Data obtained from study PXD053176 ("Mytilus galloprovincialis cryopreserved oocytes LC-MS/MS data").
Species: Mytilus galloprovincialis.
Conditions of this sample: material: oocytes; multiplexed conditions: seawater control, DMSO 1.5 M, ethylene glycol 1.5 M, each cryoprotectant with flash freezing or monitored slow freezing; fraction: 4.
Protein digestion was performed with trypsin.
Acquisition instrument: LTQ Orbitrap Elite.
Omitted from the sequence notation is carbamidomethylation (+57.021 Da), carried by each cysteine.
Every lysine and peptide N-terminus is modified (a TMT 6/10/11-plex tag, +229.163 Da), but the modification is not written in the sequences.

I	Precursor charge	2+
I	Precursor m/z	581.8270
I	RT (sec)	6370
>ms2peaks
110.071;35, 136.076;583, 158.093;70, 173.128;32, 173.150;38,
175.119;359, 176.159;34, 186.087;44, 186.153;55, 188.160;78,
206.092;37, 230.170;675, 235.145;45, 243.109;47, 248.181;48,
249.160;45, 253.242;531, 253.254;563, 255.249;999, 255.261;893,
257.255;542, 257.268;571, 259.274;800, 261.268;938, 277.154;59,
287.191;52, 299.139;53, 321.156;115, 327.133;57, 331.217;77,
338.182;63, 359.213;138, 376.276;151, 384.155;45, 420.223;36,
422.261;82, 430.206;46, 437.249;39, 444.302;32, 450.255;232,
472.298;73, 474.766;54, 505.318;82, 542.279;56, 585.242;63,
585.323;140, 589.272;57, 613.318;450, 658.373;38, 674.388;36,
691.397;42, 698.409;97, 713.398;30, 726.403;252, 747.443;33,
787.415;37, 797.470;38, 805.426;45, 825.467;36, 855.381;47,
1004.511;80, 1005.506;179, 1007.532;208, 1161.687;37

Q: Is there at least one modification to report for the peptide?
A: No, none.

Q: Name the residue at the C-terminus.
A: Arginine, written R.

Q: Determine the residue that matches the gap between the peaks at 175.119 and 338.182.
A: Taking the difference yields 163.063, in agreement with tyrosine (Y), residue mass 163.063.

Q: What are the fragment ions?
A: y1 +R (175.119); y2 +Y (338.182); y3 +V (437.249); y5 +YL (713.398); b1 +G (287.191); b2 +Y (450.255); b3 +Y (613.318); b4 +L (726.403); b5 +V (825.467); y1-NH3 (158.093); y2-NH3 (321.156); y3-NH3 (420.223); a2 (422.261); a3 (585.323); a4 (698.409); a5 (797.470); Imm-Y (136.076); tag ion (230.170)

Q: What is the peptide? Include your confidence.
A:
#1 GYYLVYR (confidence 0.99)

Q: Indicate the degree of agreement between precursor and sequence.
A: The calculated m/z equals 581.8265; accordingly, the error equals +0.8 ppm.

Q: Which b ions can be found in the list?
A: b1, b2, b3, b4 and b5.

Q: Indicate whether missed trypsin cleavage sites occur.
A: The peptide contains none.